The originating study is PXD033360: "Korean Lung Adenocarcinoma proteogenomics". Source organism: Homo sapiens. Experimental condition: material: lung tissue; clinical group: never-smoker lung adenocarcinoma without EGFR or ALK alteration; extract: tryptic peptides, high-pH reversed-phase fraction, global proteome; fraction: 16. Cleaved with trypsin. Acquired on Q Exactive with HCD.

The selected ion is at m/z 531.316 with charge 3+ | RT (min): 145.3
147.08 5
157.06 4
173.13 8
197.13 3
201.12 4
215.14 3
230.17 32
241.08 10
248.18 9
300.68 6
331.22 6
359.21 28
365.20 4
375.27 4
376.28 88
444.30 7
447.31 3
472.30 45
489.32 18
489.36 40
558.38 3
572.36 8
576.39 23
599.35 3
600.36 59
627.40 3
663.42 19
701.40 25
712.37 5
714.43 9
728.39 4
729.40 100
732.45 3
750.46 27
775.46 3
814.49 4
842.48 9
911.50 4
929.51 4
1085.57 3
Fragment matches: 173.13: int(LS-28); 201.12: int(LS); 230.17: intact tag; 331.22: a1; 359.21: b1; 376.28: y1; 444.30: a2; 472.30: b2; 489.36: y2; 558.38: y3-18; 572.36: a3; 576.39: y3; 600.36: b3; 663.42: y4; 701.40: a4; 712.37: b4-17; 729.40: b4; 732.45: y5-18; 750.46: y5; 814.49: a5; 842.48: b5; 911.50: b6-18; 929.51: b6; 1085.57: b8-18
Assignment: [TMT6plex]-ELQELSSSIK[TMT6plex]
Confidence in the match: 0.99
Could also be: none close
Modified residues: a TMT 6/10/11-plex tag on the N-terminus and a TMT 6/10/11-plex tag on K10
Theoretical neutral mass: 1590.9234 Da
Backbone bonds with an ion: 9 of 9
Taxon: Homo sapiens
Observed mass: 1590.926 Da